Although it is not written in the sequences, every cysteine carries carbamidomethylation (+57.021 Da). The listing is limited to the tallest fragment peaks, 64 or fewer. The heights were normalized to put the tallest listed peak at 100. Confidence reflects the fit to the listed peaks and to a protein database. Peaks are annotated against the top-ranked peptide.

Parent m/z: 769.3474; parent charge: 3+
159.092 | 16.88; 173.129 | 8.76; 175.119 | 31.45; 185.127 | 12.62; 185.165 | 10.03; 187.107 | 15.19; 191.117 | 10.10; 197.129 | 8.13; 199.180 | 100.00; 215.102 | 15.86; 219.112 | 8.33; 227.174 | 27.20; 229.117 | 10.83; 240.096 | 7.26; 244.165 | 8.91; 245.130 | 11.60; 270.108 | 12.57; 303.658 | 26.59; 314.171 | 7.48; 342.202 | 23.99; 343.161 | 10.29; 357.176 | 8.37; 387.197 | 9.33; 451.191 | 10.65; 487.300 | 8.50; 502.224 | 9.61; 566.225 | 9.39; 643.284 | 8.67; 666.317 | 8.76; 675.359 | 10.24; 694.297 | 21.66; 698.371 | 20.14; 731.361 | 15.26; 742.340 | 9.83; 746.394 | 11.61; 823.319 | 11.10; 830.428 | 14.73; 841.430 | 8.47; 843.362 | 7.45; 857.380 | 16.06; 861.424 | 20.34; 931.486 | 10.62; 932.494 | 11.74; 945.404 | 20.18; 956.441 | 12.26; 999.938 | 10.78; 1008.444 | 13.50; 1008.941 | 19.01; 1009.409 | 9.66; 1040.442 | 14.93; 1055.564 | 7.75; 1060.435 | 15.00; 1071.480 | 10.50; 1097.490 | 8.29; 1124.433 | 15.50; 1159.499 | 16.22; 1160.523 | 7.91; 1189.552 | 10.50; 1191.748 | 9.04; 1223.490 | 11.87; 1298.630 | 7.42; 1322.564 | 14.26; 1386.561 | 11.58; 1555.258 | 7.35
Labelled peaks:
ion	m/z
y1 +R	175.119
y3 +M[Oxidation]E	451.191
y4 +D	566.225
y6 +EQ	823.319
y7 +W	1009.409
y8 +D	1124.433
y9 +V	1223.490
y10 +Y	1386.561
y16^2+	1040.442
b2 +II	227.174
b3 +D	342.202
y3-CH4SO	387.197
y4-CH4SO	502.224
y7-CH4SO	945.404
y8-CH4SO	1060.435
y9-CH4SO	1159.499
y10-CH4SO	1322.564
y16-CH4SO^2+	1008.444
a2	199.180
internal-DVV	314.171
internal-VQD	343.161
immonium W	159.092
y16-CH4SO^2+ 13C	1008.941
Peptide: IIDVVQDHYVDWEQDM[Oxidation]ER [99%]
Modifications: oxidation on M16
Precursor error: -5.1 ppm
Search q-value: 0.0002
Protein match: LEM domain-containing protein 2 (LEMD2, Q8NC56)
Measured neutral mass: 2305.020 Da

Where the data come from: The study's record names Caenorhabditis elegans and Homo sapiens. The proteins had been digested by trypsin. Spectra were recorded on Q Exactive HF using HCD fragmentation.